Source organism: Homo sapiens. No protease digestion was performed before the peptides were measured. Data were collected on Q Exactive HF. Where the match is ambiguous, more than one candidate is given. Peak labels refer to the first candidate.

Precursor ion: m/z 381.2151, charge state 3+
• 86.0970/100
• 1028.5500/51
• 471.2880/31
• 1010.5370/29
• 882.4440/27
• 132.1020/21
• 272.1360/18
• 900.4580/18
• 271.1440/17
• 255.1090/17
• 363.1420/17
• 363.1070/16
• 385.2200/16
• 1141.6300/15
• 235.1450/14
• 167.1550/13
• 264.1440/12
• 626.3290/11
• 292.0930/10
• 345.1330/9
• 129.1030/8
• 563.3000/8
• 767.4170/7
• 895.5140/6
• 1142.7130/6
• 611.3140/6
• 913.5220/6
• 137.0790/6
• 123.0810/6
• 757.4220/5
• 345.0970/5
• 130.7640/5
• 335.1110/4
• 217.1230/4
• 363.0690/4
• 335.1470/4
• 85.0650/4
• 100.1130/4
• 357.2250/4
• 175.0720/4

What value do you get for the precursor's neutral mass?
Evaluating 3 × (m/z − 1.00728) gives 1140.623 Da.

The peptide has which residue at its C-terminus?
Leucine or isoleucine (L/I).

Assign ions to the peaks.
ion	m/z
imm(L/I)	86.0970
b8	1010.5370
b7	882.4440
y1	132.1020
b2	272.1360
b2-NH3	255.1090
b3	385.2200
precursor	1141.6300
int PERDK	626.3290
b6	767.4170
b5	611.3140
y6	757.4220
a3	357.2250

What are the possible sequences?
1) DRIPERDKL (confident, 99%)

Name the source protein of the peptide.
Regulator of nonsense transcripts 3B (UPF3B, Q9BZI7), residues 254 to 262.